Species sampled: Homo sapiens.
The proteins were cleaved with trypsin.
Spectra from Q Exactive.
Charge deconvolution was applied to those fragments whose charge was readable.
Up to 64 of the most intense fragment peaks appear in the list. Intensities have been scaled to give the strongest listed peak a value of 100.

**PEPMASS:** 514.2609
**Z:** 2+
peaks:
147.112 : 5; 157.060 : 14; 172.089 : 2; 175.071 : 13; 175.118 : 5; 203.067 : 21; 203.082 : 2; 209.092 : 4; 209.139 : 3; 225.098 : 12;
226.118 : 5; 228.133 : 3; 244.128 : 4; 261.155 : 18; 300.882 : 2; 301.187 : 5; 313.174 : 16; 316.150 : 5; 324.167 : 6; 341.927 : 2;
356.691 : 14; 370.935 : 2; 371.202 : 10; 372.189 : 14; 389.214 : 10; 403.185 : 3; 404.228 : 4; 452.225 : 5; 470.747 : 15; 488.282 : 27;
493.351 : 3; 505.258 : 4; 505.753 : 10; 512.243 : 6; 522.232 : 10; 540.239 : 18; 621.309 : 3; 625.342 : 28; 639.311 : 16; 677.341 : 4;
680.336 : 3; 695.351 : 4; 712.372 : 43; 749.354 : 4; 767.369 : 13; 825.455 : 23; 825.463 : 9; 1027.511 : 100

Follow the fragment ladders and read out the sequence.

For the precursor at m/z 514.2609 in charge state 2+, the neutral mass is 1026.507 Da.

Start at 19.018 (water plus a proton) and follow the y series from the C-terminus:
y1 147.112: +128.094 = K
y2 261.155: +114.043 = N
y3 389.214: +128.059 = Q
y4 488.282: +99.068 = V
y5 625.342: +137.060 = H
y6 712.372: +87.030 = S
y7 825.455: +113.083 = L/I
Last y ion to MH+: 202.06 = maybe A + M, or C + V, or D + S; order not shown

b series, read from the N-terminus, beginning at a proton (1.007):
b2 203.067: +202.060 = maybe A + M, or C + V, or D + S; order not shown
b3 316.150: +113.083 = L/I
b4 403.185: +87.035 = S
b5 540.239: +137.054 = H
b6 639.311: +99.072 = V
b7 767.369: +128.058 = Q
Step from the last b ion to MH+ less water: 242.13 = maybe E + L/I, or K + N; order not shown

These singly charged ions give only part of the sequence: [gap 202.060]LSHVQNK. Read L as L or I.

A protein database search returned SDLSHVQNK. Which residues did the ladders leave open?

Gap 202.060 -> SD (202.059)
The peptide's calculated mass is 1026.509 Da.

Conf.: 99%
Peaks accounted for:
ion	m/z
y(1)	147.11
a(2)	175.07
b(2)	203.07
internal SH	225.10
internal VQ	228.13
y(2)-NH3	244.13
y(2)	261.16
y(5) 2+	313.17
b(3)	316.15
internal SHV	324.17
y(6) 2+	356.69
y(3)-H2O	371.20
y(3)-NH3	372.19
y(3)	389.21
b(4)	403.19
y(7)-H2O 2+	404.23
internal SHVQ	452.23
y(8) 2+	470.75
y(4)	488.28
prec-H2O 2+	505.26
prec-NH3 2+	505.75
a(5)	512.24
b(5)-H2O	522.23
b(5)	540.24
y(5)	625.34
b(6)	639.31
y(6)-NH3	695.35
y(6)	712.37
b(7)-H2O	749.35
b(7)	767.37
y(7)	825.46
prec	1027.51